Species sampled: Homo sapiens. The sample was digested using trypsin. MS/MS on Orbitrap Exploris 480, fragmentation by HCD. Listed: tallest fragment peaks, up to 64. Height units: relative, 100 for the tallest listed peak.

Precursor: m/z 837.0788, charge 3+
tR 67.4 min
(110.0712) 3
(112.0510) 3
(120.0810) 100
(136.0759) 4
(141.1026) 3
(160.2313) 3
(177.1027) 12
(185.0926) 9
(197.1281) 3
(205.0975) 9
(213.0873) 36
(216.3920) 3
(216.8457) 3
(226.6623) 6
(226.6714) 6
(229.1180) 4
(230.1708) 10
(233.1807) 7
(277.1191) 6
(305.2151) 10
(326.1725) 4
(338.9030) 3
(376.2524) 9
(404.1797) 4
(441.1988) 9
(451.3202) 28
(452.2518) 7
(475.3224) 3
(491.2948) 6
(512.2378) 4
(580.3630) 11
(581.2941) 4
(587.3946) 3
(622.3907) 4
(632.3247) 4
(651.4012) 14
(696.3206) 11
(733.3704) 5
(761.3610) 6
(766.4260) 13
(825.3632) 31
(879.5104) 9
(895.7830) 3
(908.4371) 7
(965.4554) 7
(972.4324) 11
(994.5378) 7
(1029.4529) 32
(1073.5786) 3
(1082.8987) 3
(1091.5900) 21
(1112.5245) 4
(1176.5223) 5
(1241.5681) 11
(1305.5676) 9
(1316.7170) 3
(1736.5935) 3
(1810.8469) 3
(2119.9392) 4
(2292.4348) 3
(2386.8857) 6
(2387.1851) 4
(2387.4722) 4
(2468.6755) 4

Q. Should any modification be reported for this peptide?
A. Yes, the following: a TMTpro tag on the N-terminus, oxidation on M1 and a TMTpro tag on K16.

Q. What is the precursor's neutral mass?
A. 2508.215 Da, which is the difference m/z − 1.00728 multiplied by 3.

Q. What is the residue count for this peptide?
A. It contains 16 residues.

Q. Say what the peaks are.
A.
| m/z | ion |
|---|---|
| 120.08 | immonium F |
| 213.09 | internal-PD |
| 1029.45 | b6 |
| 825.36 | b4 |
| 451.32 | y1 |
| 1091.59 | y7 |
| 651.40 | y3 |
| 766.43 | y4 |
| 177.10 | internal-FG-CO |
| 696.32 | b3 |
| 580.36 | y2 |
| 1241.57 | b8-CH4SO |
| 972.43 | b5 |
| 305.22 | whole tag |
| 879.51 | y5 |
| 205.10 | internal-FG |
| 185.09 | internal-PD-CO |
| 1305.57 | b8 |
| 441.20 | internal-PDID |
| 965.46 | b6-CH4SO |
| 908.44 | b5-CH4SO |
| 452.25 | b1 |
| 994.54 | y6 |
| 277.12 | internal-EF |
| 761.36 | b4-CH4SO |
| 1176.52 | b7 |
| 632.32 | b3-CH4SO |
| 1112.52 | b7-CH4SO |
| 326.17 | internal-IPD |
| 512.24 | internal-PDIDA |
| 581.29 | b2 |
| 229.12 | internal-DI |
| 1073.58 | y7-H2O |

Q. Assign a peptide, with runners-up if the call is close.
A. (tmtpro)-M(ox)EDEFGFEIPDIDAEK(tmtpro)
Est. probability: 0.99
Other possibilities: none close

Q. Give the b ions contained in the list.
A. b1, b2, b3, b4, b5, b6, b7 and b8.